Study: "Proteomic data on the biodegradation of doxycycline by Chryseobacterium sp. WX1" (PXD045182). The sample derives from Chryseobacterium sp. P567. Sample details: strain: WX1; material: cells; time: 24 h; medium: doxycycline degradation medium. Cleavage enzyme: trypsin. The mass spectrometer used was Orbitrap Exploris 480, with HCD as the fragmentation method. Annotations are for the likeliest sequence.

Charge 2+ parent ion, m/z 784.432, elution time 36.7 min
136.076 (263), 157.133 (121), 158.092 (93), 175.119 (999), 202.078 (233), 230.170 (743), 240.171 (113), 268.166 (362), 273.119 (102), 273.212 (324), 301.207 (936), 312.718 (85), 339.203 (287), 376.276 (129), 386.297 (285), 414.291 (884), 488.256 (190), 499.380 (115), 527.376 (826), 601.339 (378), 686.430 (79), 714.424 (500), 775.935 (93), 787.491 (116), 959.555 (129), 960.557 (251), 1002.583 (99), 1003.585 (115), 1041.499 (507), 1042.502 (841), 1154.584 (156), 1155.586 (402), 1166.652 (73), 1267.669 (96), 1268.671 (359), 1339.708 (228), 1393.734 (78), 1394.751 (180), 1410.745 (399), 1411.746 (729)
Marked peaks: y1 +R = 175.119 | y8 = 1041.499 | y9 +L = 1154.584 | y10 +I = 1267.669 | b1 +(+229.16)-A = 301.207 | b2 +I = 414.291 | b3 +L = 527.376 | b5 +PY = 787.491 | b7 +SQ = 1002.583 | y1-NH3 = 158.092 | y2-NH3 = 273.119 | a1 = 273.212 | a2 = 386.297 | a3 = 499.380 | imm. Y = 136.076 | cleaved tag = 230.170 | b7 13C = 1003.585
Top candidate: (+229.16)-AILPYSQYLDR
Estimated probability: 90%
Modified residues: a TMT 6/10/11-plex tag on the N-terminus
Chemical formula: C70[13C]4H115N16[15N]O20
Bonds covered: 6 of 10
Termini: one end was not made by the enzyme